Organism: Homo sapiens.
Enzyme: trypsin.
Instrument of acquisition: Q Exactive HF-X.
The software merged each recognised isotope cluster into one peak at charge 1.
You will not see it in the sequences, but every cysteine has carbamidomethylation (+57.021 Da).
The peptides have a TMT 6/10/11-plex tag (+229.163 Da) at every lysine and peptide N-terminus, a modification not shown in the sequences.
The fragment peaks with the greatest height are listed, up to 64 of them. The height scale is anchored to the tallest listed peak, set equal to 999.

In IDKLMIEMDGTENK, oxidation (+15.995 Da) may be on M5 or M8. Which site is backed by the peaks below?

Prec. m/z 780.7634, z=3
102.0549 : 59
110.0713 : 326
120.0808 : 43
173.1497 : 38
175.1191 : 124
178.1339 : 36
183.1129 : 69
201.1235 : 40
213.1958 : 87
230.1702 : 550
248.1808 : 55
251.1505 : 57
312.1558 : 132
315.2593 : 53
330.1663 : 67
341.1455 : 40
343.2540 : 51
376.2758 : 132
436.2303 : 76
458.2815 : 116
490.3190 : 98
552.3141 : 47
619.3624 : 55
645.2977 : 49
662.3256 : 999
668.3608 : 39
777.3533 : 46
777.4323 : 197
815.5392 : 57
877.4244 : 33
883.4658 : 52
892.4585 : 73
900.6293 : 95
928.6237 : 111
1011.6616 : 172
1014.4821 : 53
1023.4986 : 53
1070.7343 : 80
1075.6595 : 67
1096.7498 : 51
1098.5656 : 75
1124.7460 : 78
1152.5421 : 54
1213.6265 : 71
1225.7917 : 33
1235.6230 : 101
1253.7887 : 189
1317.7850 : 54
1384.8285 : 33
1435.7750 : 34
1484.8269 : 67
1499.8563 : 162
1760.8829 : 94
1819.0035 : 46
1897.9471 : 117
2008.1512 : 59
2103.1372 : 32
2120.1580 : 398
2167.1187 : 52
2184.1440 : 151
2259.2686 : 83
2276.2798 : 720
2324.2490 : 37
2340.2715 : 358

IDKLM[+15.9949]IEMDGTENK, with M5 as the site. The assignment to M5 agrees with b5 at 1075.6595, y8 at 1152.5421 and b7 at 1317.7850, while the assignment to M8 does not.

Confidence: very strong
Assigned peaks:
whole tag: 230.1702
parent: 2340.2715
y5: 777.4323
b7-CH4SO: 1253.7887
b5-CH4SO: 1011.6616
b9-CH4SO: 1499.8563
y1: 376.2758
b2: 458.2815
b4: 928.6237
y2: 490.3190
a4: 900.6293
b6-CH4SO: 1124.7460
y6: 892.4585
b5: 1075.6595
E immonium: 102.0549
b3: 815.5392
y3: 619.3624
b7: 1317.7850
y8: 1152.5421
y7: 1023.4986
a1: 315.2593
b1: 343.2540
y12-CH4SO: 1819.0035
b8-CH4SO: 1384.8285